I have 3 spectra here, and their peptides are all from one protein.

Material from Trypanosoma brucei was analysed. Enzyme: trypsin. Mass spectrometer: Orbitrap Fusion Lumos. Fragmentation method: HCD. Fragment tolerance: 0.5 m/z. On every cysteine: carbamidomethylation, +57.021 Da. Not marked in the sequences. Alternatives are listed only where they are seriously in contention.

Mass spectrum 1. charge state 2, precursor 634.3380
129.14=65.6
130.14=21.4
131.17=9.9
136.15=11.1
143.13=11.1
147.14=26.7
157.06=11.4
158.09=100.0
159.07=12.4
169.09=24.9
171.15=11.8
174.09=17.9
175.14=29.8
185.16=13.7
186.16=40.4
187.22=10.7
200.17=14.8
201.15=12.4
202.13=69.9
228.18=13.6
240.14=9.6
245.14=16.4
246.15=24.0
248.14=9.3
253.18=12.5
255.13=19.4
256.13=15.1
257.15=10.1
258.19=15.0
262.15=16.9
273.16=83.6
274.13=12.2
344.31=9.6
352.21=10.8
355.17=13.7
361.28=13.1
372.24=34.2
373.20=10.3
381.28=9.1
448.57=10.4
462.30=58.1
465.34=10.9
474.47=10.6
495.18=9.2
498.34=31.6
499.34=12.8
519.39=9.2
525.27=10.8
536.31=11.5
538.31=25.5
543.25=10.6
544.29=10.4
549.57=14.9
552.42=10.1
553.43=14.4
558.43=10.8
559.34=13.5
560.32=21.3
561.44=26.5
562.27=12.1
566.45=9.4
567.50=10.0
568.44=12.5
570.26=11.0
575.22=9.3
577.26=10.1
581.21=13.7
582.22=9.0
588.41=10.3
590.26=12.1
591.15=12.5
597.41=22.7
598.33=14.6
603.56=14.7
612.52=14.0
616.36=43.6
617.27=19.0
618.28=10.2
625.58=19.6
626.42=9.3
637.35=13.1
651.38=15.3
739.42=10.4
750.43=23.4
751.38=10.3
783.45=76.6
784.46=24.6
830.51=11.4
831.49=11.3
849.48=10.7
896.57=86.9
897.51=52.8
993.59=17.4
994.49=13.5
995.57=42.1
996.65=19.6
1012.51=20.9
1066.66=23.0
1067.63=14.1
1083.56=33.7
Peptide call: NSAVLGEVHDVK, probability 99%
Explained peaks:
* 147.14 = y1+
* 246.15 = y2+
* 361.28 = y3+
* 498.34 = y4+
* 597.41 = y5+
* 783.45 = y7+
* 896.57 = y8+
* 995.57 = y9+
* 1066.66 = y10+
* 202.13 = b2+
* 273.16 = b3+
* 372.24 = b4+
* 129.14 = y1-H2O+
* 228.18 = y2-H2O+
* 185.16 = b2-NH3+
* 255.13 = b3-H2O+
* 355.17 = b4-NH3+
* 525.27 = b6-NH3+
* 174.09 = a2+
* 245.14 = a3+
* 625.58 = precursor-H2O++
* 373.20 = b4+ isotope
* 499.34 = y4+ isotope
* 784.46 = y7+ isotope
* 897.51 = y8+ isotope
* 996.65 = y9+ isotope
* 1067.63 = y10+ isotope

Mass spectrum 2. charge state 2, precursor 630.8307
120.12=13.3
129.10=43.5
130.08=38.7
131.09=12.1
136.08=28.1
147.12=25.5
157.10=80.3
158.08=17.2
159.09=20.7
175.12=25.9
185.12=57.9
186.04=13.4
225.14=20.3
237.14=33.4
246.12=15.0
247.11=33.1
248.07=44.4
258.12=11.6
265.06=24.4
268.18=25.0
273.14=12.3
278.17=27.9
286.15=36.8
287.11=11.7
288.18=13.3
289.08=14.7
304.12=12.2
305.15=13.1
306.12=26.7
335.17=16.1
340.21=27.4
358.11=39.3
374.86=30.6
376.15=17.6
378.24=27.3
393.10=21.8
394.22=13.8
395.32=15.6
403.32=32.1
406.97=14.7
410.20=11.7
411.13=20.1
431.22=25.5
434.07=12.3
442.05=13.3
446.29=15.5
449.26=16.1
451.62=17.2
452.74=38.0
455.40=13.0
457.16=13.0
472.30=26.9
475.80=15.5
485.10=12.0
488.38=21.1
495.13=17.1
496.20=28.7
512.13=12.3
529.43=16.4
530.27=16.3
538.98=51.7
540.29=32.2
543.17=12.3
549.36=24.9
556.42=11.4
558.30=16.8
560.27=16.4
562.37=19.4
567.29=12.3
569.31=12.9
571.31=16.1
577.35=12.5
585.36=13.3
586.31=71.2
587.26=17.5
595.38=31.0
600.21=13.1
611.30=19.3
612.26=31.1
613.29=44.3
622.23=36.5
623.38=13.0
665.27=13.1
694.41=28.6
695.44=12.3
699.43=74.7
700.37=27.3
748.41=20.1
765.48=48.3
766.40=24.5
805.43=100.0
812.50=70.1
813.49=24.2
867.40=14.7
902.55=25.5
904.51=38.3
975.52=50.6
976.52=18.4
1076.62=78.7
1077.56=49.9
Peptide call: AITYLLNHCR, probability 99%
Explained peaks:
* 175.12 = y1+
* 335.17 = y2+
* 472.30 = y3+
* 586.31 = y4+
* 699.43 = y5+
* 812.50 = y6+
* 406.97 = y6++
* 975.52 = y7+
* 488.38 = y7++
* 1076.62 = y8+
* 538.98 = y8++
* 595.38 = y9++
* 185.12 = b2+
* 286.15 = b3+
* 449.26 = b4+
* 562.37 = b5+
* 569.31 = y4-NH3+
* 268.18 = b3-H2O+
* 431.22 = b4-H2O+
* 157.10 = a2+ or y1-H2O+
* 622.23 = precursor-H2O++
* 136.08 = immonium Y
* 587.26 = y4+ isotope
* 700.37 = y5+ isotope
* 813.49 = y6+ isotope
* 976.52 = y7+ isotope
* 1077.56 = y8+ isotope

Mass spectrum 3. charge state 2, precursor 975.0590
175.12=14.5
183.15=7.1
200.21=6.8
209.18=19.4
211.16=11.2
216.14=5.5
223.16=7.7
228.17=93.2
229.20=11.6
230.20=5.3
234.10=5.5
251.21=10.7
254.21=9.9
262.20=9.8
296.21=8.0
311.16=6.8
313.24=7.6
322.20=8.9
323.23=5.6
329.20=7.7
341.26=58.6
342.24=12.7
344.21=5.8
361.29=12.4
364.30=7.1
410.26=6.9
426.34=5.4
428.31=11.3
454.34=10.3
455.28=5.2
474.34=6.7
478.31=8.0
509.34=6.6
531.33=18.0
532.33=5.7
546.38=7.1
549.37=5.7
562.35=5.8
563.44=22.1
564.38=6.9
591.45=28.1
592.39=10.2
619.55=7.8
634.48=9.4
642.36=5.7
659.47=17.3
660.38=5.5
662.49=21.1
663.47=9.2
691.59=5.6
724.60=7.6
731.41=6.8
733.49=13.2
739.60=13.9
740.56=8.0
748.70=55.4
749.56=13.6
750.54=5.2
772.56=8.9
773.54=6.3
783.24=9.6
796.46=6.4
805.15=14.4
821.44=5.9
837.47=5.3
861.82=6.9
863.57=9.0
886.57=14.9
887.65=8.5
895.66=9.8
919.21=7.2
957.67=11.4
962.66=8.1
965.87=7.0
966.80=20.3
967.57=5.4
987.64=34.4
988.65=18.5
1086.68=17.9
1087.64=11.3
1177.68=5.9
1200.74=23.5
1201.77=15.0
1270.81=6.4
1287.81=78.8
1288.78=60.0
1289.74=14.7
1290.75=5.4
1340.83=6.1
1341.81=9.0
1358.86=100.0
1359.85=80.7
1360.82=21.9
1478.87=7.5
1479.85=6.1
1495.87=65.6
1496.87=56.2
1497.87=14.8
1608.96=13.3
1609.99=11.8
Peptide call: LNILHASNVTNIQGIVSR, probability 99%
Explained peaks:
* 175.12 = y1+
* 262.20 = y2+
* 361.29 = y3+
* 474.34 = y4+
* 531.33 = y5+
* 659.47 = y6+
* 772.56 = y7+
* 886.57 = y8+
* 987.64 = y9+
* 1086.68 = y10+
* 1200.74 = y11+
* 1287.81 = y12+
* 1358.86 = y13+
* 1495.87 = y14+
* 748.70 = y14++
* 1608.96 = y15+
* 805.15 = y15++
* 228.17 = b2+
* 341.26 = b3+
* 454.34 = b4+
* 591.45 = b5+
* 662.49 = b6+
* 863.57 = b8+
* 962.66 = b9+
* 1177.68 = b11+
* 1290.75 = b12+
* 344.21 = y3-NH3+
* 642.36 = y6-NH3+
* 1270.81 = y12-NH3+
* 1340.83 = y13-H2O+
* 1341.81 = y13-NH3+
* 1478.87 = y14-NH3+
* 739.60 = y14-H2O++
* 211.16 = b2-NH3+
* 731.41 = b7-H2O+
* 200.21 = a2+
* 313.24 = a3+
* 426.34 = a4+
* 563.44 = a5+
* 634.48 = a6+
* 532.33 = y5+ isotope
* 592.39 = b5+ isotope
* 660.38 = y6+ isotope
* 663.47 = b6+ isotope
* 887.65 = y8+ isotope
* 988.65 = y9+ isotope
* 1087.64 = y10+ isotope
* 1201.77 = y11+ isotope
* 1288.78 = y12+ isotope
* 1359.85 = y13+ isotope
* 1479.85 = y14-NH3+ isotope
* 1496.87 = y14+ isotope
* 1609.99 = y15+ isotope

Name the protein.
Uncharacterized protein (Tb08.10K10.250, Q57YT8).

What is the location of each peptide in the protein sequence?
AITYLLNHCR (102-111), NSAVLGEVHDVK (183-194), LNILHASNVTNIQGIVSR (424-441).

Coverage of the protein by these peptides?
The covered part amounts to 40 of 1007 residues (4%).